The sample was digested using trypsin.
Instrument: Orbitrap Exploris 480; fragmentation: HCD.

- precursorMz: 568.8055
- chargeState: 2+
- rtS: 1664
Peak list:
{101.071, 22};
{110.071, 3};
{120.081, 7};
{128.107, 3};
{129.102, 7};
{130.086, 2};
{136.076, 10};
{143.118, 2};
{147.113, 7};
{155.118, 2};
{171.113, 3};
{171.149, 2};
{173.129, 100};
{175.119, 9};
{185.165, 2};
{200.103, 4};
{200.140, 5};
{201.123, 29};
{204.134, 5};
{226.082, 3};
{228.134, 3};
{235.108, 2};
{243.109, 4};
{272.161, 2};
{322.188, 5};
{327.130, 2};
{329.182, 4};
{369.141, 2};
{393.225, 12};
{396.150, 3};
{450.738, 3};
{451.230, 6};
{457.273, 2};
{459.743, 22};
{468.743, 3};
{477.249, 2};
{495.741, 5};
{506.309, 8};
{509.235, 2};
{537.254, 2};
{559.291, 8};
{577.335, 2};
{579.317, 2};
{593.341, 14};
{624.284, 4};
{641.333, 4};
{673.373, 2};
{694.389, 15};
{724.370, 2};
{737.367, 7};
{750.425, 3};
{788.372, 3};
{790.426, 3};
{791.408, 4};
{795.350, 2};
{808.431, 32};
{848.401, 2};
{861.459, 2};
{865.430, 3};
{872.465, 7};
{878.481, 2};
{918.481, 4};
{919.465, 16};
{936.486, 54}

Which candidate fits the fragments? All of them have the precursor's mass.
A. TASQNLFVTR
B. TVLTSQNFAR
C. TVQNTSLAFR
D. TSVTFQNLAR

The answer is C, TVQNTSLAFR.

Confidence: 99%
Matched peaks: 175.119 is y1, 322.188 is y2, 393.225 is y3, 506.309 is y4, 593.341 is y5, 694.389 is y6, 808.431 is y7, 936.486 is y8, 201.123 is b2, 329.182 is b3, 790.426 is y7-H2O, 791.408 is y7-NH3, 918.481 is y8-H2O, 919.465 is y8-NH3, 459.743 is y8-H2O²⁺, 173.129 is a2, 200.140 is internal VQ-CO, 228.134 is internal VQ, 243.109 is internal QN, 272.161 is internal SLA, 101.071 is imm(Q), 120.081 is imm(F)